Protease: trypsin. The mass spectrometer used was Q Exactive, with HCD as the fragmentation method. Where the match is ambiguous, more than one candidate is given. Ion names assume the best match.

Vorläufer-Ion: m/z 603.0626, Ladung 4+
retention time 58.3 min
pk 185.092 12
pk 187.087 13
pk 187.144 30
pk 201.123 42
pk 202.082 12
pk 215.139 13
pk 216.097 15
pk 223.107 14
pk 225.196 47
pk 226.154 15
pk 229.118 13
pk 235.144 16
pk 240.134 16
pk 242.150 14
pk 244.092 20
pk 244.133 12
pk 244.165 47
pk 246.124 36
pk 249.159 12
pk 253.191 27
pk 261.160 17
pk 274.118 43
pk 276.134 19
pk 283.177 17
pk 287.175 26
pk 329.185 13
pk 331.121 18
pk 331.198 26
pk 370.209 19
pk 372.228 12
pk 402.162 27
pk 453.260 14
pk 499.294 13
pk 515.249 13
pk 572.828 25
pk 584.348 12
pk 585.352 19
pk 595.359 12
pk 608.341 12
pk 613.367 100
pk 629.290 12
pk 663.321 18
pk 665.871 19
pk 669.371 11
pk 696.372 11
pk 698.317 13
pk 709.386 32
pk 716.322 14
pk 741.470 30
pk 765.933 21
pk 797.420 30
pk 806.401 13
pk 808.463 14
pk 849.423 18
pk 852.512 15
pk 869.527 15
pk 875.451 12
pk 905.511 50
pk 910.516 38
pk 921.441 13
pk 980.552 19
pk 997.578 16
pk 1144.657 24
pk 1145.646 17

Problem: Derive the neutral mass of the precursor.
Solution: That works out to 2408.221 Da: (m/z − 1.00728) × 4.

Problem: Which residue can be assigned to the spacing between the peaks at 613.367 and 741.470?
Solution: Gap of 128.103 observed, consistent with residue mass 128.095 for lysine (K).

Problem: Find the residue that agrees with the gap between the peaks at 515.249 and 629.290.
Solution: The gap is 114.041, which matches asparagine (N), residue mass 114.043.

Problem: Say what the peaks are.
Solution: 244.165 [y2 +PK]; 331.198 [y3 +S]; 613.367 [y6 +PGK]; 741.470 [y7 +K]; 869.527 [y8 +Q]; 997.578 [y9 +Q]; 499.294 [y9++]; 1144.657 [y10 +F]; 572.828 [y10++]; 665.871 [y11++ +W]; 709.386 [y12++ +S]; 765.933 [y13++ +L]; 402.162 [b4]; 515.249 [b5 +I]; 629.290 [b6 +N]; 716.322 [b7 +S]; 226.154 [y2-H2O]; 595.359 [y6-H2O]; 980.552 [y9-NH3]; 698.317 [b7-H2O]; 283.177 [internal KPG]; 370.209 [internal PGKS]

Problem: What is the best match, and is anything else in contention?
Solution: ASQDINSYLSWFQQKPGKSPK, probability 0.99

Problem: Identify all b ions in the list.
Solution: b4, b5, b6 and b7.

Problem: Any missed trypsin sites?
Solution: 1 missed, following K18.